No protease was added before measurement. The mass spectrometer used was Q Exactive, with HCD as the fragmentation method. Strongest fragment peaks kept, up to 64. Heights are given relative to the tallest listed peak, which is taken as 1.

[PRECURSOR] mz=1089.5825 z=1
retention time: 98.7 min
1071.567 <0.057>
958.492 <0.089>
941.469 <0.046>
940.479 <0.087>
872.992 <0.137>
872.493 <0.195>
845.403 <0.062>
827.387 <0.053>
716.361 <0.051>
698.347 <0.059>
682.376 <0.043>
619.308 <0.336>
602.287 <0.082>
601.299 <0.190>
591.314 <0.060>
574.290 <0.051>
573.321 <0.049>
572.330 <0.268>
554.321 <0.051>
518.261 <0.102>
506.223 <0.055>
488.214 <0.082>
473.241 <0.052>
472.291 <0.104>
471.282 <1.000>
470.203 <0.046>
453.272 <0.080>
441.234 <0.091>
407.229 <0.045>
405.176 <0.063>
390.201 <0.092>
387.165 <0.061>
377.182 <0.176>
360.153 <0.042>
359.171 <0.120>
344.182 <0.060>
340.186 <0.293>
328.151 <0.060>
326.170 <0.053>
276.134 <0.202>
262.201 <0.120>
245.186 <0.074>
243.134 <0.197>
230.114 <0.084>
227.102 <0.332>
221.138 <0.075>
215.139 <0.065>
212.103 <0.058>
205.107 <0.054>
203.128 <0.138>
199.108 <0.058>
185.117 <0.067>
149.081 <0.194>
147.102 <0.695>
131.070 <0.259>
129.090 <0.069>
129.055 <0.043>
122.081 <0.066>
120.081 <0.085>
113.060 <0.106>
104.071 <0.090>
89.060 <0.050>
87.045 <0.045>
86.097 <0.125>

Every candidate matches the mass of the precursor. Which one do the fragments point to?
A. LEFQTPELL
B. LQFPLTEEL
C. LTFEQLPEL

A fits best. In terms of matched b and y ions, the counts are 10 for A, 1 for B and 4 for C.

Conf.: confident
What each peak is: 86.10 (imm(L/I)), 120.08 (imm(F)), 199.11 (int. TP), 212.10 (int. QT-H2O), 215.14 (a2+), 227.10 (int. PE), 230.11 (int. QT), 243.13 (b2+), 245.19 (y2+), 276.13 (int. FQ), 328.15 (int. TPE), 340.19 (int. PEL), 359.17 (int. FQT-H2O), 377.18 (int. FQT), 387.17 (int. EFQ-H2O), 390.20 (b3+), 405.18 (int. EFQ), 441.23 (int. TPEL), 453.27 (y4-H2O+), 471.28 (y4+), 506.22 (int. EFQT), 518.26 (b4+), 554.32 (y5-H2O+), 572.33 (y5+), 591.31 (a5+), 601.30 (b5-H2O+), 602.29 (b5-NH3+), 619.31 (b5+), 682.38 (y6-H2O+), 698.35 (b6-H2O+), 716.36 (b6+), 827.39 (b7-H2O+), 845.40 (b7+), 940.48 (b8-H2O+), 941.47 (b8-NH3+), 958.49 (b8+), 1071.57 (prec-H2O+)